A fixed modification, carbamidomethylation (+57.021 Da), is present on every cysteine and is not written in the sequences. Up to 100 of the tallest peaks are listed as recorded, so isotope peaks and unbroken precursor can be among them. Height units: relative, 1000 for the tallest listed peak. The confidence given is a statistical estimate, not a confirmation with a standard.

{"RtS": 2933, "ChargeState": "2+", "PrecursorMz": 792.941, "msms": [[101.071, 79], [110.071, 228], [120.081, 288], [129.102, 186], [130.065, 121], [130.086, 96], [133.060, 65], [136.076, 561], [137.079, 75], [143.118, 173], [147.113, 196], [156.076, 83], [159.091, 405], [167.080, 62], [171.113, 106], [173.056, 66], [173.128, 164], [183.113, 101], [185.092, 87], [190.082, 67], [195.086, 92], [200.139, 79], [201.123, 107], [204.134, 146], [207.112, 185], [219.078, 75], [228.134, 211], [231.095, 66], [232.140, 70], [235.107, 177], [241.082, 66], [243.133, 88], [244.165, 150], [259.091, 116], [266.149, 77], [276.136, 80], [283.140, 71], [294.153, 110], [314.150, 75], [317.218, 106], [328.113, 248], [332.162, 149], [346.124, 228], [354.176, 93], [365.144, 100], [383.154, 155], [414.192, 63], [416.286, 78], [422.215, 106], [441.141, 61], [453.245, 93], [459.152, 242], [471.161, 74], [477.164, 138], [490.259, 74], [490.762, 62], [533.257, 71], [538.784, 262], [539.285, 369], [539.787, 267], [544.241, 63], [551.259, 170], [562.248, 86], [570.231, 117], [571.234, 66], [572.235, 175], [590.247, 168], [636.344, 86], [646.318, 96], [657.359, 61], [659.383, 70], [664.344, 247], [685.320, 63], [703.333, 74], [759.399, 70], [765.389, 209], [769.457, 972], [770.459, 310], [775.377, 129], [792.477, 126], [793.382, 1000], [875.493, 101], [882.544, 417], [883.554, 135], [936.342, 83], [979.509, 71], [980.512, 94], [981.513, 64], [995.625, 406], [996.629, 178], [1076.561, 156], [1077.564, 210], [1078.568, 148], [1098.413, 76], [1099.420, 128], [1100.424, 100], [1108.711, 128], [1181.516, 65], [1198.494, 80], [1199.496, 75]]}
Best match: EESMIILPGQAVGLK
Confidence in the match: secure, 99%
Runners-up: none
Elemental formula: C70H121N17O22S; Monoisotopic mass: 1583.8593 Da; Explained intensity: 36%; Observed mass: 1583.867 Da; Stretches of unproven order: P8-A11, G13-L14
Labelled peaks: 769.46 = y8 | 882.54 = y9 | 995.63 = y10 | 770.46 = y8+i | 328.11 = b3-H2O | 459.15 = b4-H2O | 346.12 = b3 | 228.13 = int AVG | 147.11 = y1 | 129.10 = y1-H2O | 996.63 = y10+i | 572.24 = b5-H2O | 590.25 = b5 | 332.16 = int SMI | 477.16 = b4 | 883.55 = y9+i | 1108.71 = y11 | 259.09 = b2 | 317.22 = y3 | 130.09 = y1-NH3 | 354.18 = int PGQA | 453.25 = int PGQAV | 101.07 = immonium Q | 416.29 = y4 | 314.15 = int SMI-H2O | 703.33 = b6 | 283.14 = int PGQ | 231.10 = a2 | 241.08 = b2-H2O | 685.32 = b6-H2O
Another precursor seems to contribute: MDSHVYSDYVVPPSYDSLLGK, charge 3, m/z 791.38; its peaks: 204.13 = y2 | 471.16 = b4 | 570.23 = b5 | 979.51 = y9 | 1076.56 = y10 | 1098.41 = b9

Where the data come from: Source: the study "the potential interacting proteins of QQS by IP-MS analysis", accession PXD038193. Sample from Arabidopsis thaliana. The sample was digested using trypsin. The peptide ions were fragmented by HCD; the mass spectrometer was LTQ.